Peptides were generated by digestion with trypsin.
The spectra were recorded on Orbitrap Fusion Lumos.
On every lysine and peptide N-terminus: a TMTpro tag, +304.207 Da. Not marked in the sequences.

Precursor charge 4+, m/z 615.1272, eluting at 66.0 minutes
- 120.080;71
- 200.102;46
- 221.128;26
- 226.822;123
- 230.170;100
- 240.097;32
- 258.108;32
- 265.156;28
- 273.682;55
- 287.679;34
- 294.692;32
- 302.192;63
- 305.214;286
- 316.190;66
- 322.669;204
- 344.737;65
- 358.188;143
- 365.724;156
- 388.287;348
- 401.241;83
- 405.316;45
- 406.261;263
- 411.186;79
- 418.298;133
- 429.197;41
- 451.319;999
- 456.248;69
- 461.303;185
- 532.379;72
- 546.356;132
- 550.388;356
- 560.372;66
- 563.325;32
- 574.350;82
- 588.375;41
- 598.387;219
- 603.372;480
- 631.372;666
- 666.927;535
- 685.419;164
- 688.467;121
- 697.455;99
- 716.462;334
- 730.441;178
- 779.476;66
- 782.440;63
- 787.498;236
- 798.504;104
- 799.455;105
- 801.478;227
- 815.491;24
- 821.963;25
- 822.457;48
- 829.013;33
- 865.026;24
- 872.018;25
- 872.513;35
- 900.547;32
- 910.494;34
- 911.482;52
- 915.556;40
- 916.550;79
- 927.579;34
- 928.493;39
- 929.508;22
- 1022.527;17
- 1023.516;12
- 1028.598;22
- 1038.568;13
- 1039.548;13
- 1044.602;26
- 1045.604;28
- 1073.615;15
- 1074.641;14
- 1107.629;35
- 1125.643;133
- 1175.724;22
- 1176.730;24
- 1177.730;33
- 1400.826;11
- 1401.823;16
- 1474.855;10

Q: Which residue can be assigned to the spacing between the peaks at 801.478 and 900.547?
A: The difference is 99.069, which corresponds to valine (V), residue mass 99.068.

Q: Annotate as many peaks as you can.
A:
| m/z | ion |
|---|---|
| 451.319 | y1 |
| 550.388 | y2 |
| 697.455 | y3 |
| 798.504 | y4 |
| 1028.598 | y6 |
| 1125.643 | y7 |
| 563.325 | y7++ |
| 779.476 | y8++ |
| 829.013 | y9++ |
| 406.261 | b1 |
| 574.350 | b3 |
| 631.372 | b4 |
| 730.441 | b5 |
| 801.478 | b6 |
| 900.547 | b7 |
| 666.927 | b8++ |
| 532.379 | y2-H2O |
| 1107.629 | y7-H2O |
| 872.018 | b12-H2O++ |
| 872.513 | b12-NH3++ |
| 546.356 | a3 |
| 429.197 | internal PTET |
| 120.080 | imm. F |
| 305.214 | intact tag |

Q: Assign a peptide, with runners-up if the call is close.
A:
- TPAGVAVKPTETFVK (near certain, 99%)
Further peaks fit a co-eluting peptide: LQGIAQQNSFK, charge 3, m/z 614.70; its peaks: y2 598.387, y3 685.419, b4 716.462, b5 787.498, b6 915.556